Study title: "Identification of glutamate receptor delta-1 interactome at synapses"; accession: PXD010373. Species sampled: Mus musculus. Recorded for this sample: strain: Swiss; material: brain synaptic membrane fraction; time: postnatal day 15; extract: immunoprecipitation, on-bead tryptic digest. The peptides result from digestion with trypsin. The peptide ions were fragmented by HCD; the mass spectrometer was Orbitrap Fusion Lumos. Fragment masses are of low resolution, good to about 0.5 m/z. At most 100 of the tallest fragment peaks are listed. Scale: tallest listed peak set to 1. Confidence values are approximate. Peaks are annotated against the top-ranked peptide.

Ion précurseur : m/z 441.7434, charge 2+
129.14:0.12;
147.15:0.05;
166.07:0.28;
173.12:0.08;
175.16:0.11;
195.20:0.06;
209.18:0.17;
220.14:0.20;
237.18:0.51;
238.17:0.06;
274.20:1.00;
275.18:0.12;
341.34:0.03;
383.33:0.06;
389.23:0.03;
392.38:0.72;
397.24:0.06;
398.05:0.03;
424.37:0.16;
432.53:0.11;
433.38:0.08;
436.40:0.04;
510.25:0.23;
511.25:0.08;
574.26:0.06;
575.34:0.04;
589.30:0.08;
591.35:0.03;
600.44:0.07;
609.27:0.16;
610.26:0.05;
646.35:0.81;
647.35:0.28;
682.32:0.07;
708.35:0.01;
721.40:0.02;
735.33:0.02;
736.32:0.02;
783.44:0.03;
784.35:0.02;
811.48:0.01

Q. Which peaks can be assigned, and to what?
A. y1+ (175.16); a2+ (209.18); b2-NH3+ (220.14); b2+ (237.18); y2+ (274.20); y3+ (389.23); y7++ (392.38); precursor-H2O++ (432.53); y5+ (589.30); b6-H2O+ (591.35); b6+ (609.27); b6+ isotope (610.26); y6+ (646.35); y6+ isotope (647.35); b7+ (708.35); y7+ (783.44); y7+ isotope (784.35)

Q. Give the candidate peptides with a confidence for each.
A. VHGSIDVR 99%

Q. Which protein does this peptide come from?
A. Oxysterol-binding protein (Osbpl7, A2A716), residues 91 to 98.

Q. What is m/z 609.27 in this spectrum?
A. The peak at m/z 609.27 comes from b6+, that is, the first 6 residues (VHGSID), charge 1+.

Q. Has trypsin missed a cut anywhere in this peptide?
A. It has none.